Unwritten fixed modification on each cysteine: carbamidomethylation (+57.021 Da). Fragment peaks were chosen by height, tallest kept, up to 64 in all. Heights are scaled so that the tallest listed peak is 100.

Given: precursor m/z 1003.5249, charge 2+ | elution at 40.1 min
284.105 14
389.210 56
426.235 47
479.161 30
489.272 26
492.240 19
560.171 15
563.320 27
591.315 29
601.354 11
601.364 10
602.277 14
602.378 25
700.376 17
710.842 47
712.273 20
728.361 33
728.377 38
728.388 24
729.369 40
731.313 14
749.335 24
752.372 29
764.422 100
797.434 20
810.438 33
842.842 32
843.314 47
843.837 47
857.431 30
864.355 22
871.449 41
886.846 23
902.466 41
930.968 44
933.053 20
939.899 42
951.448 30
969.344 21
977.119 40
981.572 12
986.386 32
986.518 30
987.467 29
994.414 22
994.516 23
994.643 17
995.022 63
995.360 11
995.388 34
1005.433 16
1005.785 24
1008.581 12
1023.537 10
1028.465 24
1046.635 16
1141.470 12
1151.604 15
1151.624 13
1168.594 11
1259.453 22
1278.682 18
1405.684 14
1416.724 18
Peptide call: VFSGSLHQGDTIYLVNQK
Confidence in the match: 90%
Other possibilities: none
Mods: none
Monoisotopic mass: 2005.0269 Da
Explained intensity: 28%
Bond coverage: 6 of 17
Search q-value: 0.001
Protein: Elongation factor 2 (NEF87_001175, A0ABY6HN09)
Organism: Candidatus Lokiarchaeum
Order not fixed by the main ion series: V1-L6, Q8-D10, T11-I12, L14-V15, N16-K18
What each peak is: 764.42 -> y6; 995.02 -> precursor-NH3 2+; 389.21 -> y3; 871.45 -> y16-H2O 2+; 728.38 -> b7; 857.43 -> b16-H2O 2+; 591.32 -> b6; 563.32 -> a6; 1028.47 -> b10; 994.52 -> precursor-H2O 2+; 1278.68 -> y11; 700.38 -> a7; 1405.68 -> b13; 601.36 -> y5

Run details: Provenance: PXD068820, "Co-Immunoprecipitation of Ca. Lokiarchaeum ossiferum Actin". Source organism: Candidatus Lokiarchaeum ossiferum. Recorded for this sample: material: formaldehyde-crosslinked cell lysate; treatment: anti-Lokiactin antibody pull-down; extract: immunoprecipitation, on-bead digest. The proteins were cleaved with trypsin. Measured on timsTOF HT.